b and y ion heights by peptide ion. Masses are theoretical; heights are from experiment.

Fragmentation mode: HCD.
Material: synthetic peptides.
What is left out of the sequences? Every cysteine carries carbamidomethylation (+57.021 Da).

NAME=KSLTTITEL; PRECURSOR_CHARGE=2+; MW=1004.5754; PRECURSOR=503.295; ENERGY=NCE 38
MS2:
132.1019	100% = y1,
216.1343	5% = b2,
261.1445	6% = y2,
329.2183	13% = b3,
362.1922	5% = y3,
373.2263	2% = b7^2,
430.2660	17% = b4,
531.3137	54% = b5,
644.3978	20% = b6,
745.4454	8% = b7,
874.4880	5% = b8

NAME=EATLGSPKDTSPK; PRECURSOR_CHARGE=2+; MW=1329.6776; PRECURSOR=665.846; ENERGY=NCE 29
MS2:
147.1128	4% = y1,
201.0870	16% = b2,
244.1656	45% = y2,
302.1347	37% = b3,
331.1976	7% = y3,
386.7136	3% = y7^2,
415.2187	3% = b4,
430.2296	3% = y8^2,
432.2453	47% = y4,
450.2271	1% = b9^2,
458.7404	8% = y9^2,
472.2402	2% = b5,
515.2824	25% = y10^2,
547.2722	5% = y5,
559.2722	3% = b6,
565.8062	55% = y11^2,
601.3248	16% = y12^2,
675.3672	2% = y6,
772.4199	47% = y7,
859.4520	24% = y8,
899.4469	35% = b9,
916.4734	100% = y9,
1000.4946	3% = b10,
1029.5575	25% = y10,
1087.5266	17% = b11,
1130.6052	15% = y11

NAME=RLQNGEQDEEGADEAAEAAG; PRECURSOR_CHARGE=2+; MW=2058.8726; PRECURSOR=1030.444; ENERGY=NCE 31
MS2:
147.0764	24% = y2,
218.1135	19% = y3,
270.1924	9% = b2,
347.1561	7% = y4,
398.2510	28% = b3,
418.1932	5% = y5,
512.2939	23% = b4,
569.3154	9% = b5,
600.2680	18% = b10^2,
628.7787	44% = b11^2,
664.2973	37% = b12^2,
698.3580	48% = b6,
721.8107	73% = b13^2,
786.3320	91% = b14^2,
804.3370	14% = y9,
821.8506	66% = b15^2,
826.4166	49% = b7,
857.3691	34% = b16^2,
921.8904	15% = b17^2,
941.4435	79% = b8,
1070.4861	65% = b9,
1199.5287	100% = b10,
1256.5502	32% = b11,
1327.5873	78% = b12,
1442.6143	55% = b13,
1571.6569	42% = b14,
1642.6940	29% = b15,
1713.7311	25% = b16,
1842.7737	10% = b17

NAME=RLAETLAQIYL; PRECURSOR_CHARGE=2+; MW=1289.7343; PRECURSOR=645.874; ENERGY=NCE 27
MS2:
132.1019	16% = y1,
295.1652	52% = y2,
378.2242	18% = b7^2,
442.2534	20% = b8^2,
498.7955	21% = b9^2,
684.4039	14% = b6,
755.4410	13% = b7,
883.4996	68% = b8,
996.5837	100% = b9,
1159.6470	12% = b10